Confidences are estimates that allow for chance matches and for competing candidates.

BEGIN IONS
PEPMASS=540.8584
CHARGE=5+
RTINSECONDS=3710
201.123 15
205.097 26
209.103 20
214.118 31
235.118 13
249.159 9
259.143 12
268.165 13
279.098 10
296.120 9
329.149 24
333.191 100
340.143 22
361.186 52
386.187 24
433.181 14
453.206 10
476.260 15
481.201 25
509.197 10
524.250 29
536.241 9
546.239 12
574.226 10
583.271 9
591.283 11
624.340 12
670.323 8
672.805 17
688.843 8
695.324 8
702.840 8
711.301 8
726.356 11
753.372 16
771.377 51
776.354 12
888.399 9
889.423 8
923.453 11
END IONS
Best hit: WMAHPAVLNAQHPDSHHPGLAHNY
Match confidence: low
Assigned peaks:
* 268.165 = int PAV
* 279.098 = y2-NH3
* 296.120 = y2
* 329.149 = y6-NH3++
* 340.143 = int MAH
* 386.187 = y7++
* 433.181 = y3
* 476.260 = int PGLAH
* 670.323 = b12-NH3++
* 672.805 = y12++
* 695.324 = b19+++
* 771.377 = y7
* 776.354 = b14-NH3++
* 888.399 = b16-NH3++

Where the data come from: The analysed material came from Homo sapiens. The sample: strain: K562; treatment: none (nuclear proteome); extract: nuclear extract, FASP digest; method: label-free, SAX fractionation; fraction: SAX pH 6. Tandem mass spectra were obtained by HCD.